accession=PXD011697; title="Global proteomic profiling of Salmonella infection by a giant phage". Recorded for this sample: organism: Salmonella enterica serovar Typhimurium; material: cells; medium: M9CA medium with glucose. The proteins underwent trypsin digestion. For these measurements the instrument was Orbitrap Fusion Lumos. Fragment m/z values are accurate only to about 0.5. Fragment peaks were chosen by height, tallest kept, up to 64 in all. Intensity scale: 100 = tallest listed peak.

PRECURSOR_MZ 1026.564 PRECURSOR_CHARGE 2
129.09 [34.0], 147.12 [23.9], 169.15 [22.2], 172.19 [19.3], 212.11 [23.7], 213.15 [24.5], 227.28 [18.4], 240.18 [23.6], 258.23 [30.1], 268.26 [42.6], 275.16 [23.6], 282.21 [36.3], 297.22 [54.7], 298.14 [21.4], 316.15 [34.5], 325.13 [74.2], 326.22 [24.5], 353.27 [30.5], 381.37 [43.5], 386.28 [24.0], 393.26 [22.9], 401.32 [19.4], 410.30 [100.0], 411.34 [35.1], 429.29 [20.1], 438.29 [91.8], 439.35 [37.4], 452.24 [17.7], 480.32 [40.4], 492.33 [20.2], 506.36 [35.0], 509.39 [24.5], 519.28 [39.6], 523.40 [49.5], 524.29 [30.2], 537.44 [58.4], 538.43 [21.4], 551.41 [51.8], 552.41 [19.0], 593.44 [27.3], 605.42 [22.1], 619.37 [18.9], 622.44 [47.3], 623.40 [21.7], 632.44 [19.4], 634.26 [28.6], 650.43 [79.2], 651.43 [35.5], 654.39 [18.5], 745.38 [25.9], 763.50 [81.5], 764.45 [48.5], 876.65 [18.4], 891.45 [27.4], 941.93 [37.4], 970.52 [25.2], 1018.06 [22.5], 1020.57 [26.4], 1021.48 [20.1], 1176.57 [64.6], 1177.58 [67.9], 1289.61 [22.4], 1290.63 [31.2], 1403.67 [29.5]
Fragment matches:
ion	m/z
y1+	147.12
y2+	275.16
y4+	519.28
y5+	634.26
y7+	891.45
y8+	1020.57
y10+	1176.57
y11+	1289.61
y18++	970.52
b3+	268.26
b4+	325.13
b5+	438.29
b6+	551.41
b7+	650.43
b8+	763.50
b9+	876.65
y1-H2O+	129.09
y3-H2O+	386.28
b7-H2O+	632.44
a3+	240.18
a4+	297.22
a5+	410.30
a6+	523.40
a7+	622.44
y6-H2O+ or b8-H2O+	745.38
b5+ M+1	439.35
b6+ M+1	552.41
b7+ M+1	651.43
b8+ M+1	764.45
y8+ M+1	1021.48
Best candidate: IGPGLLVLLGVEKEDDEQK, 99%
Calculated monoisotopic mass: 2051.1150 Da | Bond coverage: 14 of 18 | Residues the ladder does not order: G2-P3, G10-V11, K13-E14, D16-E17